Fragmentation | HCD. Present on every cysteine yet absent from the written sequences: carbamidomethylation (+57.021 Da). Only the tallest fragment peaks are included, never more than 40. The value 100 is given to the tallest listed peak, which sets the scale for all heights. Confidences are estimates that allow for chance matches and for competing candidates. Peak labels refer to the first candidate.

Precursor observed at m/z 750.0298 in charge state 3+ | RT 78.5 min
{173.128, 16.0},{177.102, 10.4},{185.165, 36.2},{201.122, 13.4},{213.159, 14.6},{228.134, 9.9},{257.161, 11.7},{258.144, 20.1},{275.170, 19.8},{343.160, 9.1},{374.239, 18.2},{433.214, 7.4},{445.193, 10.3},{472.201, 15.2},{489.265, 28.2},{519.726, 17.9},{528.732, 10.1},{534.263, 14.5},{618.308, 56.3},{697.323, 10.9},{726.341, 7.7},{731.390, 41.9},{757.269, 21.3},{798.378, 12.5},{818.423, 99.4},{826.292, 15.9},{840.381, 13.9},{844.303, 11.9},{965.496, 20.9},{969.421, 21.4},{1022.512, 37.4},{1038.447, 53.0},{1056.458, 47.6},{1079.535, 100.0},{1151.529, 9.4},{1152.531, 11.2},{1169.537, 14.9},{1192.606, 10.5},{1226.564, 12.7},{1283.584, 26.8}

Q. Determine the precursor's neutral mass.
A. Mass (neutral) 2247.068 Da, computed as (m/z − 1.00728) × 3.

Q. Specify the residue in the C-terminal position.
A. Lysine [K].

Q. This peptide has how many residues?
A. Number of residues: 21.

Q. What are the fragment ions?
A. [(275.170, "y2"), (374.239, "y3"), (489.265, "y4"), (618.308, "y5"), (731.390, "y6"), (818.423, "y7"), (965.496, "y8"), (1022.512, "y9"), (1079.535, "y10"), (1192.606, "y11"), (213.159, "b2"), (726.341, "b7"), (840.381, "b8"), (969.421, "b9"), (1056.458, "b10"), (528.732, "b10++"), (1169.537, "b11"), (1226.564, "b12"), (1283.584, "b13"), (257.161, "y2-H2O"), (258.144, "y2-NH3"), (1038.447, "b10-H2O"), (519.726, "b10-H2O++"), (1151.529, "b11-H2O"), (185.165, "a2"), (173.128, "SL-CO internal"), (201.122, "SL internal"), (228.134, "VQ internal"), (343.160, "DVQ internal"), (445.193, "SIED internal"), (472.201, "EDVQ internal"), (1152.531, "b11-H2O 13C")]

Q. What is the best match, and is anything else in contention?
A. LVSSHSDNESLGGFSIEDVQK (prob. 99%)

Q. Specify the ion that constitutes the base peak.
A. The signal at m/z 1079.535 is annotated y10: the last 10 residues (GGFSIEDVQK), charge 1+.